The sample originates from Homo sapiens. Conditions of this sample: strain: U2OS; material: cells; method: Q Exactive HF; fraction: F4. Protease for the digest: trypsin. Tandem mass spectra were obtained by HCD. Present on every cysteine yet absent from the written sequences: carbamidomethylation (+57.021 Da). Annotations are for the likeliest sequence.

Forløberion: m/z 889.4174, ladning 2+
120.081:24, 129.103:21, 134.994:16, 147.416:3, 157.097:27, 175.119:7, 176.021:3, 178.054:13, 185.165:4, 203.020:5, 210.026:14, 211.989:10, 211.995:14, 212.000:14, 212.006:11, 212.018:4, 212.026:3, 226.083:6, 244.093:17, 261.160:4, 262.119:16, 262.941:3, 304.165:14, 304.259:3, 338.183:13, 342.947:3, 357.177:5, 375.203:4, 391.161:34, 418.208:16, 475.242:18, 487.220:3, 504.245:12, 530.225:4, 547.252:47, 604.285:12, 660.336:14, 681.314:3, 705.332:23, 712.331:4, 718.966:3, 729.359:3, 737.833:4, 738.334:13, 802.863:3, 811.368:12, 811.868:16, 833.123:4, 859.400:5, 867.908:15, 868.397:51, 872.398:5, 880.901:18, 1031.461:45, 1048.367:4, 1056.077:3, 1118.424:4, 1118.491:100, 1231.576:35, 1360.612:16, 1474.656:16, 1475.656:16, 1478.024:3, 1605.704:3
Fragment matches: 175.119 = y1 +R, 338.183 = y2 +Y, 475.242 = y3 +H, 604.285 = y4 +E, 705.332 = y5 +T, 868.397 = y6 +Y, 1031.461 = y7 +Y, 1118.491 = y8 +S, 1231.576 = y9 +L, 1360.612 = y10 +E, 1474.656 = y11 +N, 737.833 = y11^2, 811.368 = y12^2 +F, 157.097 = b1 +(carb)-L, 304.165 = b2 +F, 418.208 = b3 +N, 547.252 = b4 +E, 660.336 = b5 +L, 802.863 = y12-NH3^2, 530.225 = b4-NH3, 729.359 = b6-H2O, 129.103 = a1, 880.901 = p-NH3^2, 226.083 = internal-NE-H2O, 244.093 = internal-NE, 262.119 = internal-FN, 357.177 = internal-NEL, 391.161 = internal-FNE, 504.245 = internal-FNEL, 120.081 = imm(F), 811.868 = y12^2 13C, 1475.656 = y11 13C
Peptide: (carb)-LFNELSYYTEHYR
Est. probability: 0.99
Mods: carbamylation on the N-terminus
Theoretical neutral mass: 1776.8107 Da
Mass error: +5.3 ppm
Intensity explained: 76%
Cleavages seen: 12 of 12
From protein: RB-associated KRAB zinc finger protein (RBAK, Q9NYW8)
Location: 547-559
Observed mass: 1776.820 Da